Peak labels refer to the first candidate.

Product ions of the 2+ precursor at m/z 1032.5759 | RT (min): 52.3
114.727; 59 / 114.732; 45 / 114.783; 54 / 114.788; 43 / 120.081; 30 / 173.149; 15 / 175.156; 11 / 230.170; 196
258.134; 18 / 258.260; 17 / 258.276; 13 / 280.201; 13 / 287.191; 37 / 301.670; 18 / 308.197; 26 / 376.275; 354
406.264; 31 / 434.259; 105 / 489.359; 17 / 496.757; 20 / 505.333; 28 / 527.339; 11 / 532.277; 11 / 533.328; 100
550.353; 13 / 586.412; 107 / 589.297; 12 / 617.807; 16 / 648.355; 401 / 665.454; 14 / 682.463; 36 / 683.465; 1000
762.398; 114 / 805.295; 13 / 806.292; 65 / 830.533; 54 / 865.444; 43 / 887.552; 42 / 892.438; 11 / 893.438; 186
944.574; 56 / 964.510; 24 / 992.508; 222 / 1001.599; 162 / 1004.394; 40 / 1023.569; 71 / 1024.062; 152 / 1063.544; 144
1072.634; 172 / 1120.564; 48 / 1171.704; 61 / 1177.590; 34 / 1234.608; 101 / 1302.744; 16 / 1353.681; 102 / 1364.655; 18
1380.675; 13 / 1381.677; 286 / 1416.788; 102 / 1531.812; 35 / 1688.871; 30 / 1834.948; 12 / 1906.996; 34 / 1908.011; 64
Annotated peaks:
* 376.275 = y1 +K(+229.16)
* 489.359 = y2 +I
* 586.412 = y3 +P
* 683.465 = y4 +P
* 830.533 = y5 +F
* 887.552 = y6 +G
* 944.574 = y7 +G
* 1001.599 = y8 +G
* 1072.634 = y9 +A
* 1171.704 = y10 +V
* 1302.744 = y11 +M
* 1416.788 = y12 +N
* 1531.812 = y13 +D
* 287.191 = b1 +(+229.16)-G
* 434.259 = b2 +F
* 533.328 = b3 +V
* 648.355 = b4 +D
* 762.398 = b5 +N
* 893.438 = b6 +M
* 992.508 = b7 +V
* 1063.544 = b8 +A
* 1120.564 = b9 +G
* 1177.590 = b10 +G
* 1234.608 = b11 +G
* 1381.677 = b12 +F
* 1688.871 = b15 +PPI
* 665.454 = y4-H2O
* 1364.655 = b12-NH3
* 406.264 = a2
* 505.333 = a3
* 865.444 = a6
* 964.510 = a7
* 1353.681 = a12
* 1023.569 = precursor-H2O^2
* 1024.062 = precursor-NH3^2
* 308.197 = internal PPI
* 120.081 = imm. F
* 230.170 = whole tag
Best hit: (+229.16)-GFVDNMVAGGGFPPIK(+229.16)
P(correct): 0.99
Next best: none
Chemical formula: C90[13C]8H152N20[15N]2O24S; Monoisotopic mass: 2063.1280 Da; Error: +4.5 ppm; Explained intensity: 87%; Bonds covered: 15 of 15; Protein match: Multidrug transporter (DQK91_16395, A0A6P1ZCX5); Residues: 54-69; Taxon: Oceanidesulfovibrio marinus; Neutral mass: 2063.137 Da

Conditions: Biological source: Oceanidesulfovibrio marinus. Recorded for this sample: run type: fraction series; strain: CS1; material: cells. The protein sample was treated with trypsin for digestion. For these measurements the instrument was Q Exactive Plus and fragmentation was done by HCD.